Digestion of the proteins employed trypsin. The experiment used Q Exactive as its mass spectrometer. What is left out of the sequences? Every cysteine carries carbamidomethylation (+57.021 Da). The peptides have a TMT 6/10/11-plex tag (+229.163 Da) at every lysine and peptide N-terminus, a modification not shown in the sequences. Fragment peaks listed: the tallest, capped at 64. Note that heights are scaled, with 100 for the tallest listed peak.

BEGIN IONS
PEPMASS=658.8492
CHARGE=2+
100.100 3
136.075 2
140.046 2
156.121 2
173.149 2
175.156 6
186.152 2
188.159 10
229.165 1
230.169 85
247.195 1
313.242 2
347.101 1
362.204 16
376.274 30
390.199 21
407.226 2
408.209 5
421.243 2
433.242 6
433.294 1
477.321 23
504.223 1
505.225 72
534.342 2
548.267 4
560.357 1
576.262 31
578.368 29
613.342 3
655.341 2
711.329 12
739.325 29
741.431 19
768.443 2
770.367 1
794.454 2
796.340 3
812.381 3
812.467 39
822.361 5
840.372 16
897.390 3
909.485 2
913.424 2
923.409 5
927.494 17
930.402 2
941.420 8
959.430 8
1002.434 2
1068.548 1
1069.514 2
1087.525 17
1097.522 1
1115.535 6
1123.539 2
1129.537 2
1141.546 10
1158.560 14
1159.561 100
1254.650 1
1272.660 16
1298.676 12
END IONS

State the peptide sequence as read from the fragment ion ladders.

Precursor neutral mass is 1315.684 Da (m/z 658.8492, charge state 2+).

y series, C-terminal end first, starting from the mass of water plus a proton (19.018):
y1 376.274: +357.256 = K(+229.16)
y2 477.321: +101.047 = T
y3 578.368: +101.047 = T
y4 741.431: +163.063 = Y
y5 812.467: +71.036 = A
y6 927.494: +115.027 = D
How far from the last y ion to MH+? 389.20 = C(+57.02) with the terminal +229.16

Take a proton (1.007) as the start and read the b series from the N-terminus:
b1 390.199: +389.192 = C(+57.02) with the terminal +229.16
b2 505.225: +115.026 = D
b3 576.262: +71.037 = A
b4 739.325: +163.063 = Y
b5 840.372: +101.047 = T
b6 941.420: +101.048 = T
Beyond the last b ion, up to the whole peptide (MH+, less water): 357.26 = K(+229.16)

The peptide matched here is CDAYTTK; its mass is calculated as 1315.685 Da.

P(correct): 0.99
Peak identities: y1 at 376.27, y2 at 477.32, y3 at 578.37, y4 at 741.43, y5 at 812.47, y6 at 927.49, b1 at 390.20, b2 at 505.23, b3 at 576.26, b4 at 739.33, b5 at 840.37, b6 at 941.42, y3-H2O at 560.36, y5-H2O at 794.45, y6-H2O at 909.49, b5-H2O at 822.36, b6-H2O at 923.41, a1 at 362.20, a3 at 548.27, a4 at 711.33, a5 at 812.38, a6 at 913.42, Y immonium at 136.08, whole tag at 230.17